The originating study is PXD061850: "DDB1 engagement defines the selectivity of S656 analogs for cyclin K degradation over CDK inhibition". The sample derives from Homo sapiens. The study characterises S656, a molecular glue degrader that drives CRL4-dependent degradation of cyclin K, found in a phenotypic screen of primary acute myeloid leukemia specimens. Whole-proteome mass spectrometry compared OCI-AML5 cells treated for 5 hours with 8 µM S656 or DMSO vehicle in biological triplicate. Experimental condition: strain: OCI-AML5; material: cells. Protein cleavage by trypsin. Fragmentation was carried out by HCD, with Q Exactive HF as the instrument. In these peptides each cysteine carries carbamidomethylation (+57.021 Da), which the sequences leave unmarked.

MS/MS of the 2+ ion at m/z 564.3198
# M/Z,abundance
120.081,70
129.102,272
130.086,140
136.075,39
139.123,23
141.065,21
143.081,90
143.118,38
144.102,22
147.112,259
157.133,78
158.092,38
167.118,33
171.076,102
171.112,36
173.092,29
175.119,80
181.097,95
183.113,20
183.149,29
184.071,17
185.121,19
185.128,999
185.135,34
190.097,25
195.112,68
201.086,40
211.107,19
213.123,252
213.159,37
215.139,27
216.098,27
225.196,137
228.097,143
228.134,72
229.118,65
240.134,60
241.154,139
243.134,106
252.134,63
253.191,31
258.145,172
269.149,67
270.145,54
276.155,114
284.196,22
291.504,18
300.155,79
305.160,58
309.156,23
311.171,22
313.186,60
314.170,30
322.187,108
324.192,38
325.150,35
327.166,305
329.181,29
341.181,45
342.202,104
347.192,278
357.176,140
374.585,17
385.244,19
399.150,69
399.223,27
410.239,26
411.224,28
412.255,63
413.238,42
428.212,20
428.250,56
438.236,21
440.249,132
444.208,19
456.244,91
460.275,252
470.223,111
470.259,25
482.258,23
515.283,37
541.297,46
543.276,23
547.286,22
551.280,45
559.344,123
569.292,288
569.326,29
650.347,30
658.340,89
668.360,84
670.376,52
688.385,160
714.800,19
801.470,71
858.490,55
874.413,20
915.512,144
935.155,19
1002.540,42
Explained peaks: 147.11 = y1 +K, 276.16 = y2 +E, 347.19 = y3 +A, 460.28 = y4 +L, 559.34 = y5 +V, 688.39 = y6 +E, 801.47 = y7 +L, 858.49 = y8 +G, 915.51 = y9 +G, 1002.54 = y10 +S, 213.12 = b2 +[+26.0157]-VS, 270.15 = b3 +G, 327.17 = b4 +G, 440.25 = b5 +L, 569.29 = b6 +E, 668.36 = b7 +V, 129.10 = y1-H2O, 130.09 = y1-NH3, 258.15 = y2-H2O, 329.18 = y3-H2O, 670.38 = y6-H2O, 195.11 = b2-H2O, 252.13 = b3-H2O, 309.16 = b4-H2O, 551.28 = b6-H2O, 650.35 = b7-H2O, 185.13 = a2, 412.26 = a5, 541.30 = a6, 143.12 = internal GL-CO, 171.11 = internal GL, 173.09 = internal AE-CO, 201.09 = internal AE, 211.11 = internal EV-H2O, 213.16 = internal VL, 215.14 = internal LE-CO, 228.13 = internal GGL, 229.12 = internal EV, 243.13 = internal LE, 284.20 = internal VLA, 300.16 = internal GLE, 314.17 = internal LAE, 324.19 = internal LEV-H2O, 342.20 = internal LEV, 357.18 = internal GGLE, 399.22 = internal GLEV, 413.24 = internal EVLA
Putative peptide: [+26.0157]-VSGGLEVLAEK
How sure: fairly confident
Intensity explained: 68%
Cleavages seen: 10 of 10
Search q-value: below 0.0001
Neutral mass: 1126.625 Da